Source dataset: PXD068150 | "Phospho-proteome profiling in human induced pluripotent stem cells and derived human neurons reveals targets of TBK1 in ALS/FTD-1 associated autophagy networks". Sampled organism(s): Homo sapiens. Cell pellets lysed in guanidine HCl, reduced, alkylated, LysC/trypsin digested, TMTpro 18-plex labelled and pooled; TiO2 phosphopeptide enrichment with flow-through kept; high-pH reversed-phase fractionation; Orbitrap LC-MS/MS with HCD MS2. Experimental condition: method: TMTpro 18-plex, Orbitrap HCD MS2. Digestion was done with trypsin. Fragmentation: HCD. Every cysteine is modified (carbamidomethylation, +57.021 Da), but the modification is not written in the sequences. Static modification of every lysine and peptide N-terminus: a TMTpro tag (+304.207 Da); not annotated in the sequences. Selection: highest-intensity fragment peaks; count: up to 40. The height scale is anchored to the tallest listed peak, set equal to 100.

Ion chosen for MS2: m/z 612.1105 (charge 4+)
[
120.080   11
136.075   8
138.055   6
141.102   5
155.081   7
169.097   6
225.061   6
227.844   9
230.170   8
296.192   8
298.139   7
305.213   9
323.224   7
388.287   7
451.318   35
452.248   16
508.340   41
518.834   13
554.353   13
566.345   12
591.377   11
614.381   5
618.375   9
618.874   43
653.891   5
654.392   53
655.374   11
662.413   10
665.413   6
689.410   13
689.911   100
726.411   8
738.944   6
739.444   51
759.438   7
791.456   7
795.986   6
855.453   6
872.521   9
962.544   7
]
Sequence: KIGEAEAAVIEAM[+15.9949]GK
Confidence in the match: 99%
PTMs: oxidation on M13
Calculated monoisotopic mass: 2444.4130 Da
Backbone bonds with an ion: 11 of 14
Taxon: Homo sapiens
Neutral mass: 2444.413 Da
Fragment assignments: 305.213 tag ion; 451.318 y1; 508.340 y2; 518.834 b4^2+; 554.353 b5^2+; 591.377 y3-CH4SO; 618.874 b6^2+; 654.392 b7^2+; 655.374 y3; 662.413 y4-CH4SO; 689.911 b8^2+; 726.411 y4; 739.444 b9^2+; 791.456 y5-CH4SO; 795.986 b10^2+; 855.453 y5
Further peaks fit a co-eluting peptide: M[+15.9949]PPLIPAEVDK [z=3] - 566.345 y2; 665.413 y3; 759.438 b4; 872.521 b5; 962.544 y6